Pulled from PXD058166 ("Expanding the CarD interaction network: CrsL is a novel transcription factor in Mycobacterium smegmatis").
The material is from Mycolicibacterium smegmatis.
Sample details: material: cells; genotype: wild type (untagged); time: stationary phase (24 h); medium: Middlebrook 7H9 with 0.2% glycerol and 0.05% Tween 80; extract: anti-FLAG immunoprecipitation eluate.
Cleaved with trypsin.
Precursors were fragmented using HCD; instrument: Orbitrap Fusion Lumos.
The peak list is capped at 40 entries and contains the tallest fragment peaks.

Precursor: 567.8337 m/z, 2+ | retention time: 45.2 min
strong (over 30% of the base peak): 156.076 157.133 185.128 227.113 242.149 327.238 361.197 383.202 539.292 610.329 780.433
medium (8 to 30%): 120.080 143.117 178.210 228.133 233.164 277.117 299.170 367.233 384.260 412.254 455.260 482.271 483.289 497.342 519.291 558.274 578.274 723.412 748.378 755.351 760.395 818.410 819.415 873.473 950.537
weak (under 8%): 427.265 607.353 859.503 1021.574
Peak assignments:
y1 +H: 156.076
y2 +A: 227.113
y4 +GV: 383.202
y5 +V: 482.271
y6 +G: 539.292
y7 +A: 610.329
y8 +L: 723.412
y9 +G: 780.433
y11 +GL: 950.537
y12 +A: 1021.574
b2 +LA: 185.128
b3 +G: 242.149
b5 +LG: 412.254
a2: 157.133
a5: 384.260
int. GLG: 228.133
int. AGLG: 299.170
ID: LAGLGLAGVGVAH
Confidence in the match: 99%
Modified residues: none
Error: -2.5 ppm
Matched intensity: 65%
Bonds covered: 11 of 12
Observed mass: 1133.653 Da